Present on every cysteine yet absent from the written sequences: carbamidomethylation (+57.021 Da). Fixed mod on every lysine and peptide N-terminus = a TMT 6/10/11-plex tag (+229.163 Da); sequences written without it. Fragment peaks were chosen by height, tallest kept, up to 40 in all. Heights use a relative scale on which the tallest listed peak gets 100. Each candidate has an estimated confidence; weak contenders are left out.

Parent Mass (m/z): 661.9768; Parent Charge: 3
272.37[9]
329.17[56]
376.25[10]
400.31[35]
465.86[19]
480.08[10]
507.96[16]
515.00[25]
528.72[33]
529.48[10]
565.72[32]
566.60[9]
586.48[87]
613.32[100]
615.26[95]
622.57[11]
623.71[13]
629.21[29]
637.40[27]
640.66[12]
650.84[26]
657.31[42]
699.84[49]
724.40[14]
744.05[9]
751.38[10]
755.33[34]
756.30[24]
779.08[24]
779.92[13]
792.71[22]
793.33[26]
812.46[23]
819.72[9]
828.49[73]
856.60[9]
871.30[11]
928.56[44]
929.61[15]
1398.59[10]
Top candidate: SAT(ph)GEGPFGDVAWAGPR (confidence 60%); alternatively S(ph)ATGEGPFGDVAWAGPR (confidence 40%)
Observed mass: 1982.909 Da
Ions assigned under the best match: 272.37 y2 | 329.17 y3 | 400.31 y4 | 480.08 b8-H3PO4²⁺ | 528.72 b8²⁺ | 565.72 b10-H3PO4²⁺ | 586.48 y5 | 650.84 b12-H3PO4²⁺ | 657.31 y6 | 699.84 b12²⁺ | 744.05 b13-H3PO4²⁺ | 755.33 b5 | 793.33 b13²⁺ | 812.46 b6 | 828.49 b14²⁺ | 856.60 b16-H3PO4²⁺ | 871.30 y8 | 928.56 y9 | 929.61 y9+i | 1398.59 b12

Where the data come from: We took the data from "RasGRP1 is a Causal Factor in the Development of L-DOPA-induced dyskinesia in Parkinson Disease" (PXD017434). The sample was prepared from Mus musculus. Conditions of this sample: material: striatum; treatment: L-DOPA; extract: phosphopeptide enrichment (Fe-NTA). For digestion, trypsin was used. The instrument was Orbitrap Fusion, and the fragmentation method was CID. Fragment masses are of low resolution, good to about 0.5 m/z.